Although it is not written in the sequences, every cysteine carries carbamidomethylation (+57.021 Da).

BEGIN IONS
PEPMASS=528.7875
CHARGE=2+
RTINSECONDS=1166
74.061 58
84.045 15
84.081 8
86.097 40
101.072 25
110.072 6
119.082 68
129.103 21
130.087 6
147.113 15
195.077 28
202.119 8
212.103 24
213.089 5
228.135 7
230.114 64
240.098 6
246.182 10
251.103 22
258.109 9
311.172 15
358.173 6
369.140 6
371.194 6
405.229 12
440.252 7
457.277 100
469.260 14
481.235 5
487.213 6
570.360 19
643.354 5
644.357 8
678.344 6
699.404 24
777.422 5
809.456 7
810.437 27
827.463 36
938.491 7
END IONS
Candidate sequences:
1. TQQEIPNVK [99%]
Mods: none | Formula: C45H77N13O16 | Mass error: -0.6 ppm | Bonds covered: 6 of 8 | Protein: Uridine phosphorylase (GPY51_17930, A0A6L9JMS2) | Position in protein: 222-230 | Species: Photorhabdus laumondii | Residues the ladder does not order: T1-Q2, P6-N7
Ions assigned:
- 74.061: a1
- 84.045: immonium E-H2O
- 84.081: immonium K-NH3
- 86.097: immonium L/I
- 101.072: immonium Q
- 129.103: y1-H2O
- 130.087: y1-NH3
- 147.113: y1
- 202.119: a2
- 212.103: b2-H2O
- 213.089: b2-NH3
- 230.114: b2
- 240.098: internal QE-H2O
- 246.182: y2
- 258.109: internal QE
- 311.172: internal PNV
- 358.173: b3
- 371.194: internal QEI
- 405.229: y7-H2O(2+)
- 440.252: y4-NH3
- 457.277: y4
- 469.260: y8-H2O(2+)
- 487.213: b4
- 570.360: y5
- 699.404: y6
- 809.456: y7-H2O
- 810.437: y7-NH3
- 827.463: y7
- 938.491: y8-NH3

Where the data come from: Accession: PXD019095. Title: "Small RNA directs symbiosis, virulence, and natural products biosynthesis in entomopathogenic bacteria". The sample originates from Photorhabdus laumondii. Enzyme: trypsin. For these measurements the instrument was Q Exactive.